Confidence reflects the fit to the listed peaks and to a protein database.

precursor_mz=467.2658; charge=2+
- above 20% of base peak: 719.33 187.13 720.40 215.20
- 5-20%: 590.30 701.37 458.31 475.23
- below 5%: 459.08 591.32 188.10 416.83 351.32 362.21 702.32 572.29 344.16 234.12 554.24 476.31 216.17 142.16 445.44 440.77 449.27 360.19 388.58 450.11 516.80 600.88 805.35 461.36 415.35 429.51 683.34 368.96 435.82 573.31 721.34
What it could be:
* TIEDLKSK | 0.99
Formula: C40H72N10O15 | Explained intensity: 83% | Bonds covered: 6 of 7 | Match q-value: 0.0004 | Observed mass: 932.517 Da
Peak identities: a2 187.13, b2 215.20, y2 234.12, y3 362.21, y7++ 416.83, y4 475.23, y4 M+1 476.31, b5-H2O 554.24, y5 590.30, y5 M+1 591.32, y6-H2O 701.37, y6 719.33, y6 M+1 720.40

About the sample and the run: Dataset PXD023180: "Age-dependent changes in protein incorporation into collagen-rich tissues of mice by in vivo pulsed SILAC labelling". Material from Mus musculus was analysed. Experimental condition: treatment: pulsed SILAC heavy lysine diet. The protein sample was treated with trypsin for digestion. Note that fragmentation was by CID. MS2 resolution: low (0.5 m/z tolerance).